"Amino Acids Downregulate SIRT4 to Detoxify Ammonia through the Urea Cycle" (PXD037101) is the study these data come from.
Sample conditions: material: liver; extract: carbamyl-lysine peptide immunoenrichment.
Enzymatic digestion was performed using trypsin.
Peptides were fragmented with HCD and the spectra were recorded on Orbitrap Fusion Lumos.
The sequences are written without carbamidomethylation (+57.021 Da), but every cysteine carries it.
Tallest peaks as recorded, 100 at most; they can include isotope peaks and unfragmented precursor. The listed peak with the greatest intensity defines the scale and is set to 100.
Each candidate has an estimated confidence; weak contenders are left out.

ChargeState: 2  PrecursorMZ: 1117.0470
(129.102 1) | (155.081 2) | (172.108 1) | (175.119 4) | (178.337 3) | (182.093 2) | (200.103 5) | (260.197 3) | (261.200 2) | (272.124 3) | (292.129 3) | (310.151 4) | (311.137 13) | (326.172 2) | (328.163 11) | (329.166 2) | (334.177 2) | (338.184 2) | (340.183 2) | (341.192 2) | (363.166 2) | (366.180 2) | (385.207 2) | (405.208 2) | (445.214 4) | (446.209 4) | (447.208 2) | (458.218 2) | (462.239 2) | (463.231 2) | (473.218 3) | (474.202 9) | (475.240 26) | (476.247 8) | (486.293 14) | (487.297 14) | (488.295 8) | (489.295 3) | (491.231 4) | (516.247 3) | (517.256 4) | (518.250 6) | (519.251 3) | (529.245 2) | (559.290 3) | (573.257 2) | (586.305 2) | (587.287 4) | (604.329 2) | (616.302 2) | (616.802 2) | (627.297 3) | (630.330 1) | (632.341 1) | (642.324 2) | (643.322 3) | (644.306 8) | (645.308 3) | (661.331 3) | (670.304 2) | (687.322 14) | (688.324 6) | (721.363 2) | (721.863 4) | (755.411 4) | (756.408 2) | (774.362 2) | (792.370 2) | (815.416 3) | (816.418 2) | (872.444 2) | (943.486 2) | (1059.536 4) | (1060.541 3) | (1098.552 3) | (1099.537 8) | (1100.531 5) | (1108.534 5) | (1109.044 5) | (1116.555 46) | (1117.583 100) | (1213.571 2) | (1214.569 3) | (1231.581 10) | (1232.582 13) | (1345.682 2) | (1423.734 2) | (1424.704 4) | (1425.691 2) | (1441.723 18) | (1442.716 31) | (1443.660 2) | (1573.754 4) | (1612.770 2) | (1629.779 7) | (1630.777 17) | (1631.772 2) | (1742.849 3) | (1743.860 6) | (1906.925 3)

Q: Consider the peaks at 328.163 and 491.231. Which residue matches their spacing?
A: Observed difference: 163.068. Matching residue: tyrosine (Y). Residue mass: 163.063.

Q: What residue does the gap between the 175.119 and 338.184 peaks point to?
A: For a gap of 163.065, the match is tyrosine (Y), with residue mass 163.063.

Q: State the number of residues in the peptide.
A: Residues: 19.

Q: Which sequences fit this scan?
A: QAQYLGMPIN[Deamidated]GPFKPDHYR
Posterior probability: 0.95
Other possibilities: none found

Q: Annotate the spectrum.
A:
155.081  int GP
172.108  a2
175.119  y1
182.093  b2-H2O
200.103  b2
292.129  int QY
310.151  b3-H2O
311.137  b3-NH3
326.172  int PIN[Deamidated]
328.163  b3
329.166  b3 M+1
334.177  int YLG
338.184  y2
363.166  int AQY
458.218  y3-NH3
463.231  a4
473.218  b4-H2O
474.202  b4-NH3
475.240  y3
476.247  int AQYL
491.231  b4
586.305  b5-H2O
587.287  b5-NH3
616.302  y10^2+
616.802  y10^2+ M+1
643.322  b6-H2O
644.306  b6-NH3
645.308  b6-NH3 M+1
661.331  b6
687.322  y5
688.324  y5 M+1
721.363  y12^2+
721.863  y12^2+ M+1
774.362  b7-H2O
792.370  b7
815.416  y6
816.418  y6 M+1
1059.536  y8
1060.541  y8 M+1
1098.552  y9-H2O
1099.537  b10-H2O
1108.534  p-NH3^2+
1109.044  p-NH3^2+ M+1
1213.571  y10-H2O
1214.569  y10-NH3
1231.581  y10
1232.582  y10 M+1
1424.704  y12-NH3
1441.723  y12
1442.716  y12 M+1
1612.770  y14-NH3
1629.779  y14

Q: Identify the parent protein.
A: Adenosylhomocysteinase (Ahcy, P50247), residues 413 to 431 (other genes whose proteins hold it: 2).